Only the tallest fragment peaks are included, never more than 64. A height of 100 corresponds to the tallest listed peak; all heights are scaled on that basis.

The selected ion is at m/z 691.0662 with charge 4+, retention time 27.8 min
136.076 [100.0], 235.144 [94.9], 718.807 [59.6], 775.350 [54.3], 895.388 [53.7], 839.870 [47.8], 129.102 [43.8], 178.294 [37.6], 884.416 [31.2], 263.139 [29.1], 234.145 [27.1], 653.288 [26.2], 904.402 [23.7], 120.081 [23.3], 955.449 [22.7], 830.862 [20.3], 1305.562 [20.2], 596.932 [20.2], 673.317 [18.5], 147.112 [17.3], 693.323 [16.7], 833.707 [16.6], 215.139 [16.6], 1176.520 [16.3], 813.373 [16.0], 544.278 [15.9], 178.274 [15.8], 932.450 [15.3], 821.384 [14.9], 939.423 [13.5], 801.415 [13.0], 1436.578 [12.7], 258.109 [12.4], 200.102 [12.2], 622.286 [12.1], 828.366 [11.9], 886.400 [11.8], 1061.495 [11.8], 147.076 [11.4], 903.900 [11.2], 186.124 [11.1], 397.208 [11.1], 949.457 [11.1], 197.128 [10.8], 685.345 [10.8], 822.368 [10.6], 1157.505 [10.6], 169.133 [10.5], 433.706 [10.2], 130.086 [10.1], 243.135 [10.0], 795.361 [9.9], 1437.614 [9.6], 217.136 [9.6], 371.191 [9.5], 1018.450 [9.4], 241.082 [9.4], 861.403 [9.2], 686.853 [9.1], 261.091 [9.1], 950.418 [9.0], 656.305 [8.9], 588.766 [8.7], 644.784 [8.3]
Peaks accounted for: imm Y at 136.076 | a2 at 235.144 | y11 2+ at 718.807 | y12 2+ at 775.350 | y14-NH3 2+ at 895.388 | y13 2+ at 839.870 | y1-H2O at 129.102 | b8 at 884.416 | b2 at 263.139 | y2 at 234.145 | y10 2+ at 653.288 | y14 2+ iso1 at 904.402 | imm F at 120.081 | b9 at 955.449 | y13-H2O 2+ at 830.862 | y10 at 1305.562 | y5 at 673.317 | y1 at 147.112 | y21 3+ at 833.707 | int. EL-CO at 215.139 | y9 at 1176.520 | b7 at 813.373 | y4 at 544.278 | y7 at 932.450 | y15 2+ at 939.423 | y6 at 801.415 | int. QE at 258.109 | int. AQ at 200.102 | y8 at 1061.495 | y14 2+ at 903.900 | int. GK at 186.124 | y3 at 397.208 | y19 2+ at 1157.505 | b8-H2O 2+ at 433.706 | y1-NH3 at 130.086 | int. EL at 243.135 | b7-H2O at 795.361 | int. QEL at 371.191 | y17 2+ at 1018.450 | int. ME at 261.091 | y9 2+ at 588.766
Candidates: {"YVGKDYSAAQELMEDEMKEFYSK": "firm"}
Monoisotopic mass: 2760.2299 Da
Precursor error: +2.1 ppm
Bonds covered: 19 of 22
Protein match: Tudor domain-containing protein 7 (Tdrd7, Q8K1H1)
Location: 470-492
Observed mass: 2760.236 Da
Order not shown by the fragments: Y1-V2, G3-K4, D5-Y6

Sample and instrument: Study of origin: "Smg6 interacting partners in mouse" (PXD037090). Organism(s): Mus musculus. Sample conditions: material: chromatoid body from testis; genotype: Smg6 germ-cell conditional knockout (Ngn3-Cre); extract: DDX4 immunoprecipitation (chromatoid body isolation). The peptides come from proteins digested with trypsin. Precursors were fragmented using HCD; instrument: LTQ Orbitrap Elite.